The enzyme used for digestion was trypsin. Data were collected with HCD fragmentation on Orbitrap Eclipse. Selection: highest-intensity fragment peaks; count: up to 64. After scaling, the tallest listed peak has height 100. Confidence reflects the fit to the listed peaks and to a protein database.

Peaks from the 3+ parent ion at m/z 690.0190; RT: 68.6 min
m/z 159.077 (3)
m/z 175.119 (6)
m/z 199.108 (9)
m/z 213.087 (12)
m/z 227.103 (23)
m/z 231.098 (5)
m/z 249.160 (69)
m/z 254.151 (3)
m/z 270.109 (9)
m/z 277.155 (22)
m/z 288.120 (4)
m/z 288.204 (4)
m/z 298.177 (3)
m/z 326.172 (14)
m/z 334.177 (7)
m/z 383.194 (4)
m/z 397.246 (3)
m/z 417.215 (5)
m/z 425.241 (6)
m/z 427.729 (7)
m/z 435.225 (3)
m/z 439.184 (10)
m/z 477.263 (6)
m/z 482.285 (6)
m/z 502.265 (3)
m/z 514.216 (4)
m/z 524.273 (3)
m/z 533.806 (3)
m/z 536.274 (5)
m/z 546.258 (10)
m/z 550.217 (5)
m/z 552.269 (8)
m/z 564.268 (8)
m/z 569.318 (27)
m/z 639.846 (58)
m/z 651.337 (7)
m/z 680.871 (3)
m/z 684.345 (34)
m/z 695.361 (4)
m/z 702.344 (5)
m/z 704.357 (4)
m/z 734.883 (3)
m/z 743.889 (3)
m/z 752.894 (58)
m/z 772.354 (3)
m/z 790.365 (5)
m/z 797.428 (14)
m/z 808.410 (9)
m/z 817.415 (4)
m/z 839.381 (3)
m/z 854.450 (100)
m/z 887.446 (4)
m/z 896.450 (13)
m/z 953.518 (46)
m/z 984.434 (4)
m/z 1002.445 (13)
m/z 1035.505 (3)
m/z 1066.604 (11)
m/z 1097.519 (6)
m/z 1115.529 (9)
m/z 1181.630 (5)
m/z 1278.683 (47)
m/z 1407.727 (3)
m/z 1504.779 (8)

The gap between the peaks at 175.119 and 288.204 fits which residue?
Observed 113.085, residue mass 113.084, matched to leucine or isoleucine (L/I).

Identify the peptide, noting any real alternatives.
YLGTEPEPDIVGLDSGHIR, probability 99%

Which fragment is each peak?
854.450,y8
249.160,a2
639.846,y12(2+)
752.894,y14(2+)
1278.683,y12
953.518,y9
684.345,y6
569.318,y5
227.103,internal EP
277.155,b2
326.172,internal PDI
797.428,y7
1002.445,b9
896.450,y17(2+)
213.087,internal PD
1066.604,y10
439.184,internal PEPD
546.258,b5-18
808.410,y15-18(2+)
270.109,internal GTE-18
1115.529,b10
199.108,internal EP-28
552.269,internal PEPDI
1504.779,y14
564.268,b5
334.177,b3
427.729,y8(2+)
651.337,internal PEPDIV
1097.519,b10-18
425.241,internal PDIV
477.263,y9(2+)
482.285,y4
175.119,y1
1181.630,y11
790.365,b7
417.215,b4-18
231.098,internal TE
536.274,a5
887.446,y17-18(2+)
695.361,y13-18(2+)
984.434,b9-18
288.120,internal GTE
288.204,y2
817.415,y15(2+)
435.225,b4
743.889,y14-18(2+)
1407.727,y13
772.354,b7-18
159.077,internal GT
533.806,y10(2+)

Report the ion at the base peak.
m/z 854.450, ion y8, the last 8 residues (GLDSGHIR), charge 1+.

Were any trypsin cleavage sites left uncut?
Zero missed sites.